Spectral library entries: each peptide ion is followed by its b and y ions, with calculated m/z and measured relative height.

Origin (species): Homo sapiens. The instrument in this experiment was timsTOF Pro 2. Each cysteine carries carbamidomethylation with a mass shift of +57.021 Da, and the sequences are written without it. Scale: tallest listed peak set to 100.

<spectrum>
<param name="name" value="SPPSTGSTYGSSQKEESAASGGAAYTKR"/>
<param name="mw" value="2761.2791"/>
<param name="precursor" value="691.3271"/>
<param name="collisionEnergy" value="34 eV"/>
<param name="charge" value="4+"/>
<mz_array>1241.078 1197.562 1147.038 1139.580 1075.011 1062.969 1024.488 981.511 942.956 935.411 914.445 910.474 878.389 855.876 823.442 812.360 766.421 763.384 715.326 709.399 699.336 638.362 634.815 614.278 570.294 567.325 526.778 491.259 455.741 412.225 404.262</mz_array>
<intensity_array>36 24 21 20 23 38 48 54 24 100 73 49 43 60 30 33 60 41 20 12 58 81 55 91 36 38 60 46 57 53 46</intensity_array>
<ion>"y25 2+" "y24 2+" "y23 2+" "y12" "y21 2+" "b23 2+" "y20 2+" "y10" "y19 2+" "b10" "y18 2+" "y9" "b9" "b17 2+" "y8" "b16 2+" "y7" "y15 2+" "b8" "y6" "y14 2+" "y5" "y13 2+" "b7" "y12 2+" "y4" "y11 2+" "y10 2+" "y9 2+" "y8 2+" "y3"</ion>
</spectrum>

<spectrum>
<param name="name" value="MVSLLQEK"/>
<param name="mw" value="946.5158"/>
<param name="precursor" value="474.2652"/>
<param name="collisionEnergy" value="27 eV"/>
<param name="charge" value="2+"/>
<mz_array>816.483 717.414 672.375 630.382 544.316 517.298 431.232 404.214 318.148 276.155 231.116</mz_array>
<intensity_array>13 100 5 9 3 20 5 8 7 6 7</intensity_array>
<ion>"y7" "y6" "b6" "y5" "b5" "y4" "b4" "y3" "b3" "y2" "b2"</ion>
</spectrum>

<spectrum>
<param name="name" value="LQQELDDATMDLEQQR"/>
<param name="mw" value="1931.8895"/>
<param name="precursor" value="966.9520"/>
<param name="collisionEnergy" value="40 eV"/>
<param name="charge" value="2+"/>
<mz_array>1321.569 1206.542 1091.515 1020.478 919.430 913.426 842.389 788.390 727.362 612.335 499.251 303.178</mz_array>
<intensity_array>93 44 95 66 73 100 42 76 22 47 92 93</intensity_array>
<ion>"y11" "y10" "y9" "y8" "y7" "b8" "b7" "y6" "b6" "b5" "b4" "y2"</ion>
</spectrum>

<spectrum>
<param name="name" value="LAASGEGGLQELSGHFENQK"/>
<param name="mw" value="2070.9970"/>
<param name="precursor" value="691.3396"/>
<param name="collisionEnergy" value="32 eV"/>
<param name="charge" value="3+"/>
<mz_array>1543.750 1486.729 1429.707 1316.623 1270.627 1213.606 1188.564 1126.574 1059.522 1013.490 979.964 963.453 946.438 944.445 908.927 899.424 884.447 865.411 859.406 842.402 836.900 802.384 777.881 772.379 756.389 743.868 715.357 704.347 665.325 658.815 643.305 594.786 586.283 530.265 529.262 518.257 473.723 430.206 401.696 400.219 389.214 343.198 275.171 256.166</mz_array>
<intensity_array>3 1 2 5 5 4 13 3 15 5 32 5 28 100 95 2 2 66 17 4 21 6 2 69 8 10 12 4 11 17 4 8 3 6 11 7 4 8 7 5 8 12 9 15</intensity_array>
<ion>"y14" "y13" "y12" "y11" "b14" "b13" "y10" "b12" "y9" "b11" "y19 2+" "b19 2+" "y8" "y18 2+" "y17 2+" "b18 2+" "b10" "y16 2+" "y7" "b17 2+" "y15 2+" "y6" "b16 2+" "y14 2+" "b9" "y13 2+" "y12 2+" "b15 2+" "y5" "y11 2+" "b8" "y10 2+" "b7" "y9 2+" "b6" "y4" "y8 2+" "y7 2+" "y6 2+" "b5" "y3" "b4" "y2" "b3"</ion>
</spectrum>

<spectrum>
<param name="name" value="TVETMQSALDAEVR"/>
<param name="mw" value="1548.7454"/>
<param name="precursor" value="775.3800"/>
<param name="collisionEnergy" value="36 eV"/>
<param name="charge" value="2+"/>
<mz_array>1448.705 1375.641 1349.637 1276.573 1220.594 1147.530 1119.546 1076.493 988.506 961.466 860.447 848.382 777.345 773.415 702.378 690.313 589.294 562.254 474.267 431.214 403.230 330.166 274.187 201.123</mz_array>
<intensity_array>4 3 16 3 21 2 24 1 72 7 100 19 28 47 43 24 39 20 27 52 14 35 8 9</intensity_array>
<ion>"y13" "b13" "y12" "b12" "y11" "b11" "y10" "b10" "y9" "b9" "y8" "b8" "b7" "y7" "y6" "b6" "y5" "b5" "y4" "b4" "y3" "b3" "y2" "b2"</ion>
</spectrum>

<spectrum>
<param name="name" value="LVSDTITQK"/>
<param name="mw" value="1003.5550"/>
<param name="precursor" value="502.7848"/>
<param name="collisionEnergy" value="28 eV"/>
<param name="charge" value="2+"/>
<mz_array>891.478 792.410 705.378 629.350 590.351 516.266 489.303 415.219 376.219 213.160</mz_array>
<intensity_array>13 100 15 3 5 4 8 7 8 8</intensity_array>
<ion>"y8" "y7" "y6" "b6" "y5" "b5" "y4" "b4" "y3" "b2"</ion>
</spectrum>

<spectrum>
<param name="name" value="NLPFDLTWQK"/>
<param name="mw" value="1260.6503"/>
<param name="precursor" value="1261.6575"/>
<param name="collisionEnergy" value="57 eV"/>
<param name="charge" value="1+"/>
<mz_array>1147.615 1115.552 1034.531 987.493 801.414 790.409 700.366 675.382 587.282 562.298 461.251</mz_array>
<intensity_array>67 53 78 53 52 35 38 100 54 59 90</intensity_array>
<ion>"y9" "b9" "y8" "b8" "b7" "y6" "b6" "y5" "b5" "y4" "y3"</ion>
</spectrum>

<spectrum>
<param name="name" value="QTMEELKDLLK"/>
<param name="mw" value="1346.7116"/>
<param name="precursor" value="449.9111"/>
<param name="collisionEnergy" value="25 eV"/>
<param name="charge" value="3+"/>
<mz_array>987.572 858.529 729.487 619.239 616.403 610.334 559.810 494.290 488.308 373.281 365.247</mz_array>
<intensity_array>24 27 13 62 60 93 100 31 73 27 73</intensity_array>
<ion>"y8" "y7" "y6" "b5" "y5" "y10 2+" "y9 2+" "y8 2+" "y4" "y3" "y6 2+"</ion>
</spectrum>

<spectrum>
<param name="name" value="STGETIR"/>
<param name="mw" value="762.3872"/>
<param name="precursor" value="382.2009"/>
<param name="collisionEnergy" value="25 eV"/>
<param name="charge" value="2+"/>
<mz_array>676.362 575.315 518.293 389.251 288.203</mz_array>
<intensity_array>36 100 27 34 26</intensity_array>
<ion>"y6" "y5" "y4" "y3" "y2"</ion>
</spectrum>